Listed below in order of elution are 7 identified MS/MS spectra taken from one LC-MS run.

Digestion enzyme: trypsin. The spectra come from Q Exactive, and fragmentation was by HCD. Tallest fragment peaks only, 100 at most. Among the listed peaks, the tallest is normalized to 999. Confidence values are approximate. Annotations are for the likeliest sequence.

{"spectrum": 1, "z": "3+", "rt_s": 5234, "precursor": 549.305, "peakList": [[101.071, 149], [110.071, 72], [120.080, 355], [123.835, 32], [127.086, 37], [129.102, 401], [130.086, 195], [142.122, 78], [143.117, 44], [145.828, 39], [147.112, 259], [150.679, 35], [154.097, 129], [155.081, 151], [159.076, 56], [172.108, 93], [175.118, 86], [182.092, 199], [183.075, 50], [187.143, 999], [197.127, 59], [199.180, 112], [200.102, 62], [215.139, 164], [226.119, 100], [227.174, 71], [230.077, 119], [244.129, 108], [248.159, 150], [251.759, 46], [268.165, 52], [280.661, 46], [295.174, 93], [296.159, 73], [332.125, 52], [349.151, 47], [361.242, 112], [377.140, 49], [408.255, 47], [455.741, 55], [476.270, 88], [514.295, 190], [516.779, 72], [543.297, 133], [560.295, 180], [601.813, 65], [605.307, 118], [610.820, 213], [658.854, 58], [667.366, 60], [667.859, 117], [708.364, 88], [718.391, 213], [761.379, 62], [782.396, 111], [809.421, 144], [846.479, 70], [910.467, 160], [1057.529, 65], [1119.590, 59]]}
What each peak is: 101.07 a1 | 129.10 y1-H2O | 130.09 y1-NH3 | 147.11 y1 | 172.11 a2 | 182.09 b2-H2O | 183.08 b2-NH3 | 200.10 b2 | 248.16 y2 | 295.17 b3-H2O | 296.16 b3-NH3 | 361.24 y3 | 408.26 b4-H2O | 476.27 y4 | 516.78 y9^2+ | 543.30 prec-H2O^3+ | 560.30 y10^2+ | 601.81 y11-H2O^2+ | 605.31 y5 | 610.82 y11^2+ | 658.85 y12-NH3^2+ | 667.37 y12^2+ | 718.39 y6 | 782.40 b8-H2O | 846.48 y7 | 1119.59 y10
Proposed peptide: QAILTSADKLEDLTK (0.99)
Matched intensity: 45%
Cleavages seen: 12 of 14

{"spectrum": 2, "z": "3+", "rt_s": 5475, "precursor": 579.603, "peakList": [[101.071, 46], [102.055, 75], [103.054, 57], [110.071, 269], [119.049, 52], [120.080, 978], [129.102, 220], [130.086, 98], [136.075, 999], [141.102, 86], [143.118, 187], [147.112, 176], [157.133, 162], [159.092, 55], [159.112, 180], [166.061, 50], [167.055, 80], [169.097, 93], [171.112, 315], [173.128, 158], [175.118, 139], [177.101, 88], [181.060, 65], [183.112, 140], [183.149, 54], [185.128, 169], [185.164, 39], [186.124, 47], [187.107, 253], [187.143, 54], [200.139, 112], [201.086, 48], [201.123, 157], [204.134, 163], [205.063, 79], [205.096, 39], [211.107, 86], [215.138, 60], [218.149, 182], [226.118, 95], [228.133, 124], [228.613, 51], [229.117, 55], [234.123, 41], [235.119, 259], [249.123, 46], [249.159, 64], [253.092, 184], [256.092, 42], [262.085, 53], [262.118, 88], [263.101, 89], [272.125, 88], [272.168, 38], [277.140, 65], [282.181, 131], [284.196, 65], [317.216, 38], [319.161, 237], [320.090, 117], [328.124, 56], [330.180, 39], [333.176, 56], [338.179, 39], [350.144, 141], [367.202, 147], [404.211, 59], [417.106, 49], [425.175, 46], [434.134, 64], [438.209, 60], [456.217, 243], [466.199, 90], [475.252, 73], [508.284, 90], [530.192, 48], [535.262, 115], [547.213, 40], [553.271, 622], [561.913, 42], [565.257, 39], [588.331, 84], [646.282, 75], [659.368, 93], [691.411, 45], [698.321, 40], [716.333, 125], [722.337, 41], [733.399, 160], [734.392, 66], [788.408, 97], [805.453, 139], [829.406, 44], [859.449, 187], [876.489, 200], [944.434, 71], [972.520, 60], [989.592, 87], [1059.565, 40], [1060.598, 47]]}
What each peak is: 110.07 imm(H) | 120.08 imm(F) | 129.10 y1-H2O | 130.09 y1-NH3 | 136.08 imm(Y) | 147.11 y1 | 186.12 y2-H2O | 187.11 y2-NH3 | 200.14 a2 | 201.12 int(DI-CO) | 204.13 y2 | 205.06 int(M(ox)G) | 211.11 b2-NH3 | 228.13 b2 | 228.61 y4^2+ | 229.12 int(DI) | 235.12 int(PH) | 253.09 int(HD) | 262.09 int(NM(ox)) | 263.10 int(FD) | 272.13 int(GDV) | 277.14 y5^2+ | 319.16 y3 | 320.09 int(M(ox)GD) | 350.14 int(PHD) | 434.13 int(NM(ox)GD) | 438.21 y4-H2O | 456.22 y4 | 475.25 int(VFDI) | 530.19 b5-NH3 | 535.26 y5-H2O | 547.21 b5 | 553.27 y5 | 646.28 b6 | 698.32 y6-H2O | 716.33 y6 | 829.41 y7 | 944.43 y8
Proposed peptide: LNM(ox)GDVFDIYPHDGK (0.99)
Matched intensity: 55%
Cleavages seen: 11 of 14

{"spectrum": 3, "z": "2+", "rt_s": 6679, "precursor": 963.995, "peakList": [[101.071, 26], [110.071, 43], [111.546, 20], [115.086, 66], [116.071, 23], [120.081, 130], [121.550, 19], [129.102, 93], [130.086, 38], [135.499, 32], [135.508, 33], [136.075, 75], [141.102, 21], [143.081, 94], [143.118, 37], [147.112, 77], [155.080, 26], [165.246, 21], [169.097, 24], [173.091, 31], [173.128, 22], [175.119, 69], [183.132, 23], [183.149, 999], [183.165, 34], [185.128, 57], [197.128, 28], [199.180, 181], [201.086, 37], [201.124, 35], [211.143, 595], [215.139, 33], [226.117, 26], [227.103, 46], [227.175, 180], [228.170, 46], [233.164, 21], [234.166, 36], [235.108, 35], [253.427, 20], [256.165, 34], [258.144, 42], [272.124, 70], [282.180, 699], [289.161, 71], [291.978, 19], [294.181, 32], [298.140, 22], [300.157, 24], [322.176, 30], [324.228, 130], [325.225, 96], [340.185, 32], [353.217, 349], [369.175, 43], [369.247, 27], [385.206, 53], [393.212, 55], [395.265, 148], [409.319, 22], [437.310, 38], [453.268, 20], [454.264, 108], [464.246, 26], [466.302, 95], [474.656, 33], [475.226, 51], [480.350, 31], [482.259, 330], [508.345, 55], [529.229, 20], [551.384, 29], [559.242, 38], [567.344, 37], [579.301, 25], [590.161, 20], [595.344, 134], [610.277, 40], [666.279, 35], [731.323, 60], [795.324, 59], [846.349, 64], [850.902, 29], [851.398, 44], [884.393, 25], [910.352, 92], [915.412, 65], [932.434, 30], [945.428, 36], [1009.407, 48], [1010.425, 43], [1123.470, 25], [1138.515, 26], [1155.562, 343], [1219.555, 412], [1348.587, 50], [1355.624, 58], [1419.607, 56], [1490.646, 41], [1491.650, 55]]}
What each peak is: 175.12 y1 | 199.18 a2 | 227.18 b2 | 289.16 y2 | 324.23 b3 | 437.31 b4 | 480.35 a5 | 508.35 b5 | 610.28 y10^2+ | 666.28 y5 | 731.32 y6-CH4SO | 795.32 y6 | 846.35 y7-CH4SO | 850.90 y15^2+ | 851.40 y15^2+ isotope | 910.35 y7 | 1009.41 y8 | 1155.56 y10-CH4SO | 1219.56 y10 | 1348.59 y11 | 1419.61 y12 | 1490.65 y13 | 1491.65 y13 isotope
Proposed peptide: LLPIAAEPLVDETM(ox)ENR (0.99)
Matched intensity: 26%
Cleavages seen: 12 of 16

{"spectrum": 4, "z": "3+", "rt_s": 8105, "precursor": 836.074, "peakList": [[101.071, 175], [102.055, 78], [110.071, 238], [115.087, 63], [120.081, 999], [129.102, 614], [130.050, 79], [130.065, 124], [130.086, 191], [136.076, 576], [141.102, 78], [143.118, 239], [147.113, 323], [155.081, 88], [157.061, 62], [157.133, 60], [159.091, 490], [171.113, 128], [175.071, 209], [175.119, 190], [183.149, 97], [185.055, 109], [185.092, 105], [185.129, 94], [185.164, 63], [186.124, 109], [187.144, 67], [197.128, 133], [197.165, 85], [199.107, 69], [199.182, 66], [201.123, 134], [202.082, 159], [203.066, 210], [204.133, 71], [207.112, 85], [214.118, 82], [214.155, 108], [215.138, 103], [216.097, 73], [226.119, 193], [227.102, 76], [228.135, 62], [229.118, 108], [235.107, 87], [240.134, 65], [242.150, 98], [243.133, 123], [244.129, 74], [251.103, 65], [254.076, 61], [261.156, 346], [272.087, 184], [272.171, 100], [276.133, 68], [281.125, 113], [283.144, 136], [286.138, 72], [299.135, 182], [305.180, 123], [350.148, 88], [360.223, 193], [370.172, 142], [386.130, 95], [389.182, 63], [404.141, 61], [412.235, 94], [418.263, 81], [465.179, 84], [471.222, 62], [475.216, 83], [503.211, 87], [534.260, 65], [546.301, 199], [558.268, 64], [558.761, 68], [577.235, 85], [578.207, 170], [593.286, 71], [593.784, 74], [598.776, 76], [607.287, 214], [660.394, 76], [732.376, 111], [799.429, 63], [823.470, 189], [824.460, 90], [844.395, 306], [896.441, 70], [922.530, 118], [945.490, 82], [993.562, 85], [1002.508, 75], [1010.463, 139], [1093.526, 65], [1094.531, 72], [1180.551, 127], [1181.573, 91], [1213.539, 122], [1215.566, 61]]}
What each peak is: 102.06 imm(E) | 110.07 imm(H) | 120.08 imm(F) | 129.10 y1-H2O | 130.09 y1-NH3 | 136.08 imm(Y) | 147.11 y1 | 159.09 imm(W) | 242.15 int(AIG) | 244.13 y2-NH3 | 261.16 y2 | 281.13 int(PSN-H2O) | 283.14 a2 | 286.14 int(GID) | 299.14 int(PSN) | 360.22 y3 | 370.17 int(PSNA) | 471.22 b8^2+ | 546.30 y4 | 577.24 b4 | 598.78 b11-NH3^2+ | 607.29 b11^2+ | 732.38 y5 | 844.40 b7 | 1010.46 y7 | 1180.55 b20^2+ | 1213.54 b11
Proposed peptide: FYEHGPLPSNAIGIDYWWVNK (0.99)
Matched intensity: 47%
Cleavages seen: 10 of 20

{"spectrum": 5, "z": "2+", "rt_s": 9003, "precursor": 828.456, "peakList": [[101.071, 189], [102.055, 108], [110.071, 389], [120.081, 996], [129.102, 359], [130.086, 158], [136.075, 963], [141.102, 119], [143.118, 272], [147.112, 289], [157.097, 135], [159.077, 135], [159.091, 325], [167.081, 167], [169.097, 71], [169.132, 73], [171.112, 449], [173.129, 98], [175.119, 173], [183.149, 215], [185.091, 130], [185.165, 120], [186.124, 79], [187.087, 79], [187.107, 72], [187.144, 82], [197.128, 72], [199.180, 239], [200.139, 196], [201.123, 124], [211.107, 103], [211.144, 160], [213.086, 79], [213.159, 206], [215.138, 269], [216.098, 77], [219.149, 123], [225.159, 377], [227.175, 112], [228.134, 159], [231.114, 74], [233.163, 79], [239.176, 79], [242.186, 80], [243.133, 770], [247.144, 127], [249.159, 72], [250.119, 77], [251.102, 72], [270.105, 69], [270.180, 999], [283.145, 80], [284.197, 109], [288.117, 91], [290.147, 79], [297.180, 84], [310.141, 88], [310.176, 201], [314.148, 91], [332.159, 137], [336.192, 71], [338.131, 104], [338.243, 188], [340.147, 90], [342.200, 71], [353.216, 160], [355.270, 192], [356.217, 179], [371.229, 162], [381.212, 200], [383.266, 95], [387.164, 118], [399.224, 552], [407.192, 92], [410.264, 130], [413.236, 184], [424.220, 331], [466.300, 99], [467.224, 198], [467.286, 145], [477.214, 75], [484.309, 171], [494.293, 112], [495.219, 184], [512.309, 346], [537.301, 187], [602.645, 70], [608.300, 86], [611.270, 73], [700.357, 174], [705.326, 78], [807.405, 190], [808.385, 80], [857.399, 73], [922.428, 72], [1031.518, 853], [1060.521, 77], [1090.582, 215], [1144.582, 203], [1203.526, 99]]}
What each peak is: 102.06 imm(E) | 120.08 imm(F) | 129.10 y1-H2O | 130.09 y1-NH3 | 136.08 imm(Y) | 143.12 a2 | 147.11 y1 | 171.11 b2 | 242.19 a3 | 270.18 b3 | 310.18 y2 | 314.15 int(PSF-H2O) | 332.16 int(PSF) | 342.20 int(VLE) | 355.27 a4 | 356.22 int(LEI) | 383.27 b4 | 399.22 int(GVLE) | 407.19 y3-NH3 | 424.22 y3 | 484.31 a5 | 494.29 b5-H2O | 495.22 int(PSFY) | 512.31 b5 | 537.30 y4 | 700.36 y5 | 1031.52 y8 | 1144.58 y9
Proposed peptide: IGVLEIPSFYLNYK (0.99)
Matched intensity: 47%
Cleavages seen: 10 of 13

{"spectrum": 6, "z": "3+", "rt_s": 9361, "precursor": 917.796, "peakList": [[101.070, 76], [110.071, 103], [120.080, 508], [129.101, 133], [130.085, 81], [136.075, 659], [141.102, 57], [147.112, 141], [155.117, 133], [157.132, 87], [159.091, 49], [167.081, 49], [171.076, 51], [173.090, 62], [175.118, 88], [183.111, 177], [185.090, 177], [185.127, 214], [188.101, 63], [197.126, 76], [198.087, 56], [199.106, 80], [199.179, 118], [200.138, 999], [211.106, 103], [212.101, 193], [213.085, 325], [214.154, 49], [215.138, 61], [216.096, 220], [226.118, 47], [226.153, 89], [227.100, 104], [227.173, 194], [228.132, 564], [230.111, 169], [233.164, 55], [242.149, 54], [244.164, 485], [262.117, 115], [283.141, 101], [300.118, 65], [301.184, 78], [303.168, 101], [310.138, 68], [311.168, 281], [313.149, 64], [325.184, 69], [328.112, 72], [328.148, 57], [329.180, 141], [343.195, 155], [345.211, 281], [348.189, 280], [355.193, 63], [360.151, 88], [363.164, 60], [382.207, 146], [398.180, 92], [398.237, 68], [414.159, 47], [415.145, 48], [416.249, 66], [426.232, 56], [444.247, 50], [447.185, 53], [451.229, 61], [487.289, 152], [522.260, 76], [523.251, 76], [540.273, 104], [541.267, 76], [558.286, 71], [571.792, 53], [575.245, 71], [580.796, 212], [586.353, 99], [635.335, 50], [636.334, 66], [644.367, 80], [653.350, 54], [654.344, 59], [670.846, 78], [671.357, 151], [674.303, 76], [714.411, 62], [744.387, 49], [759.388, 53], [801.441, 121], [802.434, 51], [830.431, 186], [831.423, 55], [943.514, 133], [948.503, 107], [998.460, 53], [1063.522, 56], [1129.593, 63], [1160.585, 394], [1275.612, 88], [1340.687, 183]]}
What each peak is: 101.07 imm(Q) | 120.08 imm(F) | 129.10 y1-H2O | 130.09 y1-NH3 | 147.11 y1 | 157.13 int(AL-CO) | 173.09 int(TA) | 185.09 int(DP-CO) | 185.13 int(AL) | 188.10 int(NT-CO) | 197.13 int(LT-H2O) | 198.09 int(NT-H2O) | 199.11 int(TP) | 200.14 a2 | 211.11 b2-NH3 | 212.10 int(TQ-H2O) | 213.09 int(DP) | 214.15 int(QL-CO) | 215.14 int(LT) | 216.10 int(NT) | 226.15 y2-H2O | 228.13 b2 | 230.11 int(TQ) | 242.15 int(QL) | 244.16 y2 | 262.12 int(FN) | 301.18 a3 | 311.17 b3-H2O | 325.18 int(LTQ-H2O) | 328.11 int(DPD) | 329.18 b3 | 343.20 int(LTQ) | 345.21 y3 | 360.15 int(PDF) | 363.16 int(FNT) | 382.21 b4-H2O | 398.24 y4-H2O | 416.25 y4 | 447.19 int(PDFS) | 487.29 y5 | 540.27 b6-H2O | 558.29 b6 | 571.79 y11-H2O^2+ | 575.25 int(PDFSQ) | 580.80 y11^2+ | 586.35 y6 | 653.35 b7-H2O | 654.34 b7-NH3 | 714.41 y7 | 801.44 y8 | 948.50 y9 | 1160.59 y11 | 1275.61 y12
Proposed peptide: NLTASALTQLFNTTDPDFSQVAATPK (0.99)
Matched intensity: 64%
Cleavages seen: 14 of 25

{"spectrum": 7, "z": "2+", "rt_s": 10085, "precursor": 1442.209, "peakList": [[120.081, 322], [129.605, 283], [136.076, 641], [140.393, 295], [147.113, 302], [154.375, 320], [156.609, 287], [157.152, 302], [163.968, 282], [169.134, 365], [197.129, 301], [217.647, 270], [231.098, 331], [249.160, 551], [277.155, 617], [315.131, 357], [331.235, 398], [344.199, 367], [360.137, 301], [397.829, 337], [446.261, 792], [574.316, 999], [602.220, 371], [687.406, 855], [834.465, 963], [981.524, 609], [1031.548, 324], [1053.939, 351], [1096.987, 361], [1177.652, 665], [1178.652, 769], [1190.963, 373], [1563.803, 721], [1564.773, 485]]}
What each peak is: 120.08 imm(F) | 136.08 imm(Y) | 147.11 y1 | 169.13 int(PV-CO) | 197.13 int(PV) | 231.10 int(TE) | 249.16 a2 | 277.16 b2 | 315.13 int(QDA) | 331.24 y3 | 360.14 int(TEE) | 446.26 y4 | 574.32 y5 | 687.41 y6 | 834.47 y7 | 981.52 y8 | 1177.65 y10 | 1178.65 y10 isotope | 1563.80 y14
Proposed peptide: IYTEEGNWDLVGNNTPVFFIQDAIK (0.90)
Matched intensity: 68%
Cleavages seen: 10 of 24